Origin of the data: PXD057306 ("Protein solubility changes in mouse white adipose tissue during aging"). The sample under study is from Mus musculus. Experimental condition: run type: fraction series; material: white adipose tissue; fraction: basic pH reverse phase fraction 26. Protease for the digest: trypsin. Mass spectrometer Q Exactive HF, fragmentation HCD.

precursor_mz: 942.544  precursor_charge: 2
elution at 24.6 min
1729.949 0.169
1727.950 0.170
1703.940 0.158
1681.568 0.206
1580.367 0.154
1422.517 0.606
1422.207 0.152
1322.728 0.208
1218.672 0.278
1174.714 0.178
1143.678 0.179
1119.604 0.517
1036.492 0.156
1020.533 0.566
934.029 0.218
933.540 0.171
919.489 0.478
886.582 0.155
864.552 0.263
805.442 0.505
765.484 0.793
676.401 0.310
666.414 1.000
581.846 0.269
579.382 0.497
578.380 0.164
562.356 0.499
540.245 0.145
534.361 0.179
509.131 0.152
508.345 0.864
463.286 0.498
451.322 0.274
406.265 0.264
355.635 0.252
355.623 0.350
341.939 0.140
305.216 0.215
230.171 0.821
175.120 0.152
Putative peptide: [TMTpro]-TGVNENTVVSAGK[TMTpro]
Probability correct: 99%
Lower-ranked matches: none
Modified residues: a TMTpro tag on the N-terminus and a TMTpro tag on K13 | Chemical formula: C68[13C]14H140N18[15N]4O27 | Calculated mass: 1883.0609 Da | Explained intensity: 65% | Cleavages seen: 12 of 12 | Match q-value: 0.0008 | From protein: EH domain-binding protein 1 (Ehbp1, Q69ZW3) | Species: Mus musculus | Neutral mass: 1883.073 Da
Ions assigned:
1729.949 0.169 <?>
1727.950 0.170 <?>
1703.940 0.158 <?>
1681.568 0.206 <?>
1580.367 0.154 <?>
1422.517 0.606 <?>
1422.207 0.152 <?>
1322.728 0.208 <y10>
1218.672 0.278 <b9>
1174.714 0.178 <?>
1143.678 0.179 <?>
1119.604 0.517 <b8>
1036.492 0.156 <?>
1020.533 0.566 <b7>
934.029 0.218 <precursor-NH3²⁺>
933.540 0.171 <precursor-H2O²⁺>
919.489 0.478 <b6>
886.582 0.155 <?>
864.552 0.263 <y6>
805.442 0.505 <b5>
765.484 0.793 <y5>
676.401 0.310 <b4>
666.414 1.000 <y4>
581.846 0.269 <?>
579.382 0.497 <y3>
578.380 0.164 <?>
562.356 0.499 <b3>
540.245 0.145 <?>
534.361 0.179 <a3>
509.131 0.152 <?>
508.345 0.864 <y2>
463.286 0.498 <b2>
451.322 0.274 <y1>
406.265 0.264 <b1>
355.635 0.252 <?>
355.623 0.350 <?>
341.939 0.140 <?>
305.216 0.215 <intact tag>
230.171 0.821 <?>
175.120 0.152 <?>